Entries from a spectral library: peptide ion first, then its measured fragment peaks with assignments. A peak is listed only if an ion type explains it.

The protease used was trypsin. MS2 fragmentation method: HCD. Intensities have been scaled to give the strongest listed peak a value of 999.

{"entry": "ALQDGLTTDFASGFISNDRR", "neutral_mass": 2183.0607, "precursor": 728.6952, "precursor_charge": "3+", "peakList": {"157.134": [668, "a(2)"],"166.114": [195, "y(2)^2+"],"175.119": [792, "y(1)"],"185.129": [413, "b(2)"],"216.098": [269, "internal ASG"],"286.141": [232, "internal DGL"],"292.129": [210, "internal SGF"],"331.222": [552, "y(2)"],"357.178": [491, "internal LQD"],"635.323": [741, "y(11)^2+"],"692.833": [292, "y(12)^2+"],"743.362": [542, "y(13)^2+"],"793.884": [916, "y(14)^2+"],"850.420": [282, "y(15)^2+"],"878.937": [998, "y(16)^2+"],"936.447": [999, "y(17)^2+"],"991.963": [500, "y(18)-NH3^2+"],"1000.473": [400, "y(18)^2+"],"1034.510": [213, "y(9)-NH3"]}}
Reliability: 0.99